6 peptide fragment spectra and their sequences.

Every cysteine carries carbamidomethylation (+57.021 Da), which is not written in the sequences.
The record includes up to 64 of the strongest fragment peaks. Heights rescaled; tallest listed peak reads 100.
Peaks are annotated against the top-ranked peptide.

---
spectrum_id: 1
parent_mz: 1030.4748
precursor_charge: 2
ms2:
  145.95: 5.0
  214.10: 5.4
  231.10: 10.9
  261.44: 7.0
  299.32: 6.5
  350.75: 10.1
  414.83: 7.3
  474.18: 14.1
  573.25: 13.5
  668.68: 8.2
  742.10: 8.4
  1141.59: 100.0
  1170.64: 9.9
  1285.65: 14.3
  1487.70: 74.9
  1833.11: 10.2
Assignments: 1141.59 [y11] | 1285.65 [y13] | 1487.70 [y15] | 231.10 [b2] | 474.18 [b4] | 573.25 [b5]
Sequences that fit:
  TEENVSDGSPNAGTVEQTPK, probability 90%
Cleavages seen: 5 of 19

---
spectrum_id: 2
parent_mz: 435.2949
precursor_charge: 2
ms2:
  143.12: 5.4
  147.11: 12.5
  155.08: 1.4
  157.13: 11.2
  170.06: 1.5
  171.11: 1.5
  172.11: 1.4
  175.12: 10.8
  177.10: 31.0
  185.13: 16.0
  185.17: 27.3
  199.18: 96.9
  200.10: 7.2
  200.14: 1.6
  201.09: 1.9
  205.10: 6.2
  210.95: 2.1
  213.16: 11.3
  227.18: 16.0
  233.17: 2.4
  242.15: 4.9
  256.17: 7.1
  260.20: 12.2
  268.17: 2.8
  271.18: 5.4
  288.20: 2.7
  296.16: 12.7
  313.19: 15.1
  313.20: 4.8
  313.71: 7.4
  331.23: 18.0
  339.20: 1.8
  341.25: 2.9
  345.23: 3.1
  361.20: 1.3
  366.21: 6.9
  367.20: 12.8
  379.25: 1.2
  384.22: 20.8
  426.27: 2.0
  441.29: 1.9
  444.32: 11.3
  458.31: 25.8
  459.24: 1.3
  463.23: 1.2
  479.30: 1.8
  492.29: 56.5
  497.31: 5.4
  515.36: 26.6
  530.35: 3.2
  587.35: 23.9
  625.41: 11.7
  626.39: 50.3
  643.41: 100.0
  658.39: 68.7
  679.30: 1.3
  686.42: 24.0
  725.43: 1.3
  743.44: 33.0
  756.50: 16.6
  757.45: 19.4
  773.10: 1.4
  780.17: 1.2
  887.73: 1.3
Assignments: 147.11 [y1] | 260.20 [y2] | 331.23 [y3] | 444.32 [y4] | 515.36 [y5] | 643.41 [y6] | 756.50 [y7] | 227.18 [b2] | 426.27 [b4] | 626.39 [y6-NH3] | 199.18 [a2] | 157.13 [int(AL-CO)] | 172.11 [int(QA-CO)] | 185.13 [int(AL)] | 200.10 [int(QA)] | 242.15 [int(IQ)] | 256.17 [int(ALA)] | 313.19 [int(IQA)] | 384.22 [int(QALA)]
Sequences that fit:
  LIQALALK, probability 99%
Cleavages seen: 7 of 7

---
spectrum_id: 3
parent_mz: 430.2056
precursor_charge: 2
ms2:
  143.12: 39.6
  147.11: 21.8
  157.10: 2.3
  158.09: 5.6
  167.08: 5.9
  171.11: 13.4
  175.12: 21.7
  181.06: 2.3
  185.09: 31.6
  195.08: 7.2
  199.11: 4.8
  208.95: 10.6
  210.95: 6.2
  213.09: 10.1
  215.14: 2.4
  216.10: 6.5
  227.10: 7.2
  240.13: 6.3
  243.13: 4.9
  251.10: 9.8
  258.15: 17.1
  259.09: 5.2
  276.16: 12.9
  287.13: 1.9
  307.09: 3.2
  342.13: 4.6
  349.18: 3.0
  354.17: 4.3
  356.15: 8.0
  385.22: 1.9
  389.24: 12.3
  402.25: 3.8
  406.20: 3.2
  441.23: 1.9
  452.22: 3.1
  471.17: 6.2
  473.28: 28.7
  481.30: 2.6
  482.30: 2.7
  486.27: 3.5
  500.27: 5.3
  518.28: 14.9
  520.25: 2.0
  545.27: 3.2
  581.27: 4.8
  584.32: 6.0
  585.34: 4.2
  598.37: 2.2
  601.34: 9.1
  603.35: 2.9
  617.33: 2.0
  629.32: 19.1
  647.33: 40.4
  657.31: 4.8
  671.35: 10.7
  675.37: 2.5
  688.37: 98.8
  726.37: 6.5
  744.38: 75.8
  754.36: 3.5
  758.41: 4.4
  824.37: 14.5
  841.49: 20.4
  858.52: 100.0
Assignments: 147.11 [y1] | 276.16 [y2] | 389.24 [y3] | 518.28 [y4] | 647.33 [y5] | 744.38 [y6] | 213.09 [b2] | 342.13 [b3] | 471.17 [b4] | 258.15 [y2-H2O] | 500.27 [y4-H2O] | 629.32 [y5-H2O] | 726.37 [y6-H2O] | 195.08 [b2-H2O] | 185.09 [a2] | 356.15 [int(PEE)]
Sequences that fit:
  DPEEIEK, probability 90%
  DPEELEK, probability 10%
The sequence fits with Ile and with Leu.
Cleavages seen: 6 of 6

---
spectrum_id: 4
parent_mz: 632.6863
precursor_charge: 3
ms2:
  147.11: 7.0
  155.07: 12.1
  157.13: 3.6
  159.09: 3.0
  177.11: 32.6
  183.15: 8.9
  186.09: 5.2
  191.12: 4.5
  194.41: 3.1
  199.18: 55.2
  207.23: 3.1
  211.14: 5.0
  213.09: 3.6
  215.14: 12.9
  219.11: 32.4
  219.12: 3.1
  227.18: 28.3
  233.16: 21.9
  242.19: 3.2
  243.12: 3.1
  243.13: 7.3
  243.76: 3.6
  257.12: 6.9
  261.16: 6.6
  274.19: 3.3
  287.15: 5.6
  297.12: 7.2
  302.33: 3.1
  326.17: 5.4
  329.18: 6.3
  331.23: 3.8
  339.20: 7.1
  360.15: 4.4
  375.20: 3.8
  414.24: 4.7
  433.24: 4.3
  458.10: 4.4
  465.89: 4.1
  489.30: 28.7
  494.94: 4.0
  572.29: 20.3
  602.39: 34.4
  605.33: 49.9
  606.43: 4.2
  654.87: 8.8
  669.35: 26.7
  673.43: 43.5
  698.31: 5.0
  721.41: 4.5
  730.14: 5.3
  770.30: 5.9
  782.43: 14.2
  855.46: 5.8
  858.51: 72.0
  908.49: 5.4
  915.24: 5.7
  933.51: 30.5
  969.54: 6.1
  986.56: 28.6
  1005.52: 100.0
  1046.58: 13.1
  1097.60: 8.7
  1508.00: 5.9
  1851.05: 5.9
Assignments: 147.11 [y1] | 331.23 [y3] | 489.30 [y5] | 602.39 [y6] | 673.43 [y7] | 858.51 [y9] | 986.56 [y10] | 227.18 [b2] | 572.29 [b5] | 669.35 [b6] | 782.43 [b7] | 969.54 [y10-NH3] | 1097.60 [y11-NH3] | 199.18 [a2] | 183.15 [int(PL-CO)] | 186.09 [int(QG)] | 211.14 [int(PL)] | 213.09 [int(DP)] | 215.14 [int(LE-CO)] | 243.13 [int(LE)] | 257.12 [int(QQ)] | 326.17 [int(DPL)] | 339.20 [int(PLQ)]
Sequences that fit:
  ILETDPLQQGQALASALK, probability 99%
Cleavages seen: 11 of 17

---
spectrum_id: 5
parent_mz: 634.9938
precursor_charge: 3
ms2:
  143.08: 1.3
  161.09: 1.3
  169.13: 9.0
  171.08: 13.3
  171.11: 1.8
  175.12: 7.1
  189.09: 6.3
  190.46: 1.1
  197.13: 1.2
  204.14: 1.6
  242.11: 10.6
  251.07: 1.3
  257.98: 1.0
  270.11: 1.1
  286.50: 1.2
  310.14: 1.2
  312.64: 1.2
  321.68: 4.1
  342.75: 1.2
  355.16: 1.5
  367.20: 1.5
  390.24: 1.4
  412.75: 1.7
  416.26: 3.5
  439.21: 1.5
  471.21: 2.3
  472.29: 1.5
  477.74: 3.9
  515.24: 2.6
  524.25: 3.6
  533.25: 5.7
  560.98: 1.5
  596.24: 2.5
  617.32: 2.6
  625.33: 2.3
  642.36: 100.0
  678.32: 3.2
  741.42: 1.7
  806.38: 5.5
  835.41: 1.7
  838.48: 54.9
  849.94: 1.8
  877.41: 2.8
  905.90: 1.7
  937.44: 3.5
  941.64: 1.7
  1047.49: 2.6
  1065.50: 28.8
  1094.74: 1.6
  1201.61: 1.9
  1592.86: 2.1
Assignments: 175.12 [y1] | 416.26 [y3] | 642.36 [y5] | 321.68 [y5++] | 741.42 [y6] | 838.48 [y7] | 189.09 [b2] | 937.44 [b9] | 1065.50 [b10] | 533.25 [b10++] | 625.33 [y5-NH3] | 171.08 [b2-H2O] | 242.11 [b3-H2O] | 1047.49 [b10-H2O] | 524.25 [b10-H2O++] | 161.09 [a2] | 169.13 [int(PV-CO)] | 197.13 [int(PV)] | 355.16 [int(PEQ)] | 678.32 [int(PLHSDQ)]
Sequences that fit:
  STAPLHSDQQPVPEQLR, probability 90%
Cleavages seen: 7 of 16

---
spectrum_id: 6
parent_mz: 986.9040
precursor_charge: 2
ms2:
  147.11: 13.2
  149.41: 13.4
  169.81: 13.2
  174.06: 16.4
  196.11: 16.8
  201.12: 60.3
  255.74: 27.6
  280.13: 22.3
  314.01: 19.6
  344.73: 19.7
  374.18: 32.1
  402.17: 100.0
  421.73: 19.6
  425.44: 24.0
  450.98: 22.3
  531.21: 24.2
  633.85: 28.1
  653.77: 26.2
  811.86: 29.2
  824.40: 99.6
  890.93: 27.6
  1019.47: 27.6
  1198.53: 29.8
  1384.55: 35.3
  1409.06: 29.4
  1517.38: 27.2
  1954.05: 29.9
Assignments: 147.11 [y1] | 824.40 [y8] | 1198.53 [y11] | 174.06 [b1] | 402.17 [b3] | 531.21 [b4] | 374.18 [a3]
Sequences that fit:
  [Acetyl]-MDIEDEENMSSSSTDIK, probability 90%
Cleavages seen: 6 of 16

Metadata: Origin (species): Mus musculus. Desthiobiotinylated in vitro transcribed RNA probes on streptavidin beads incubated with differentiated CAD or N2a cell lysate; eluates TCA-precipitated, microwave-assisted trypsin digestion; nanoAcquity UPLC with Q Exactive, HCD; MaxQuant label-free. Protein digestion was performed with trypsin. Spectrometer: Q Exactive HF. Fragment m/z values are singly charged equivalents where a charge could be assigned, and as recorded otherwise.